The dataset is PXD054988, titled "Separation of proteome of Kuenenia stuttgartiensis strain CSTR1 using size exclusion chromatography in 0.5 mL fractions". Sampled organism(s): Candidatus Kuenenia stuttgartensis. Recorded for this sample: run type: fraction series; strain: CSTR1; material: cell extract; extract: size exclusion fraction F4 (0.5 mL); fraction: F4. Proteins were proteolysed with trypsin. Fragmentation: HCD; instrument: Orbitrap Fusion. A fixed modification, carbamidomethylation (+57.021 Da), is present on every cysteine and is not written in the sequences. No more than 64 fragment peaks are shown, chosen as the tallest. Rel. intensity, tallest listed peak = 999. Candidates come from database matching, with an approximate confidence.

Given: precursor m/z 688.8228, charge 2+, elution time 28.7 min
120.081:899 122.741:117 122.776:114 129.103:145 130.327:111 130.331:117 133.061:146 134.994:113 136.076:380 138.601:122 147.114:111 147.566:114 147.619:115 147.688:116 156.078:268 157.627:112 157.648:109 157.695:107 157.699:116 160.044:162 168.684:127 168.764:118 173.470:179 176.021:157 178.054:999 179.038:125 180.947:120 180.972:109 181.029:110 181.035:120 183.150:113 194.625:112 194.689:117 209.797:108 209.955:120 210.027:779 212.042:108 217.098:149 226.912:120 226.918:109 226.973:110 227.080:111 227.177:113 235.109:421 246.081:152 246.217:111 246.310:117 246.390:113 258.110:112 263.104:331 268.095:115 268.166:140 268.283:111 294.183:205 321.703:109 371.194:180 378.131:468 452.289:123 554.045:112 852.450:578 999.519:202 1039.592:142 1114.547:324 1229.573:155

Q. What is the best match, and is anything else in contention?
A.
#1 FDDFGDSSLVFK | 99%

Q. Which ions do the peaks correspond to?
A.
m/z 120.081: immonium F
m/z 852.450: y8
m/z 378.131: b3
m/z 235.109: a2
m/z 263.104: b2
m/z 1114.547: y10
m/z 294.183: y2
m/z 999.519: y9
m/z 1229.573: y11
m/z 129.103: y1-H2O
m/z 147.114: y1

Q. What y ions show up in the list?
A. y1, y2, y8, y9, y10 and y11.

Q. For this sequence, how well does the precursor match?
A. The m/z calculates to 688.8221, so the error is +1.1 ppm.

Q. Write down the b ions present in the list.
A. b2 and b3.

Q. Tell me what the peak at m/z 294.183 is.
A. The ion observed at m/z 294.183 is y2. It represents the last 2 residues (FK), charge 1+.